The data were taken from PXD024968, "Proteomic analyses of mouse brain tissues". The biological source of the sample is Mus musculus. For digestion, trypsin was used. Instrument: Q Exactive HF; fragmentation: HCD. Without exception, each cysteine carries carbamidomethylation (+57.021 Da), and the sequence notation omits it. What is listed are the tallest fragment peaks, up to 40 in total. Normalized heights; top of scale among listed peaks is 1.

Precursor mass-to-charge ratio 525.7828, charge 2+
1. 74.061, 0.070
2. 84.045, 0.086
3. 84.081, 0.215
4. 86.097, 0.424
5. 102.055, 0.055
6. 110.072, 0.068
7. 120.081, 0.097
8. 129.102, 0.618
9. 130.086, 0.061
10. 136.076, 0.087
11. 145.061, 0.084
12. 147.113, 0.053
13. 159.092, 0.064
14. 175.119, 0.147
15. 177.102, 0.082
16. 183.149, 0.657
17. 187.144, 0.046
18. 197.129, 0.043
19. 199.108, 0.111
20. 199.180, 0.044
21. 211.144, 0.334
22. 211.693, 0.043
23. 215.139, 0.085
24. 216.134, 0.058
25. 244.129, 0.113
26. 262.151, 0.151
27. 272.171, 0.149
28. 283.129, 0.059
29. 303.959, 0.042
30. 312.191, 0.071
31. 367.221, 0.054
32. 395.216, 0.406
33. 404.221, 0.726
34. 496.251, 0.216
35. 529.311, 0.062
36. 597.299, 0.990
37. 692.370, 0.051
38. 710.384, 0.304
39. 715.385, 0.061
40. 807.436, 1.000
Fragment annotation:
T immonium: 74.061
L/I immonium: 86.097
Y immonium: 136.076
b2: 145.061
y1: 175.119
internal-PL-CO: 183.149
internal-LT-CO: 187.144
internal-VP: 197.129
internal-PL: 211.144
internal-LT: 215.139
a3: 216.134
b3: 244.129
internal-PLT: 312.191
y7-H2O 2+: 395.216
y7 2+: 404.221
y4: 496.251
y5: 597.299
y6-H2O: 692.370
y6: 710.384
y7: 807.436
Possible identities:
- SGVPLTTGYR, 99%
Chemical formula: C46H75N13O15
Monoisotopic mass: 1049.5506 Da
Precursor mass error: +0.5 ppm
Matched intensity: 73%
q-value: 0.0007
From protein: Titin (Ttn, A2ASS6)
Position in protein: 1120-1129
Species: Mus musculus